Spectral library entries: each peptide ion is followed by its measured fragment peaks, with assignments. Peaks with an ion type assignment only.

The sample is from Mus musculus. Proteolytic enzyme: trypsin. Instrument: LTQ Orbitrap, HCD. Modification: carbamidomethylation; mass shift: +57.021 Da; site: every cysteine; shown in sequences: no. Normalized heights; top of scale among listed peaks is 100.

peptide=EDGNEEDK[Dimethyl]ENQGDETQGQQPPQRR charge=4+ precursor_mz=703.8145
172.072 15 internal-GN
173.055 9 internal-DG
175.119 32 y1
217.082 13 a2
227.066 47 b2-18
245.077 15 b2
284.088 16 b3-18
318.682 10 y5-17^2
327.195 24 y5^2
401.206 10 internal-EDK[Dimethyl]
479.274 13 internal-PPQR
483.765 37 y8^2
527.173 13 b5-18
547.795 28 y9^2
598.319 60 y10^2
636.358 83 y5-17
653.384 20 y5
653.835 28 y11-18^2
662.840 100 y11^2
675.336 41 y17^3
713.678 21 y18^3
714.013 35 y18^3 13C
720.356 23 y12^2
740.352 8 y13-17^2
748.864 75 y13^2
756.695 27 y19^3
764.418 15 y6-17
799.706 16 y20^3
804.383 30 y14-17^2
812.894 17 y14^2
856.735 28 y22^3
869.914 18 y15^2
895.070 10 y23^3
927.365 11 b8-18
934.440 14 y16^2
949.505 21 y8-17
1056.416 9 b9-18
How sure: high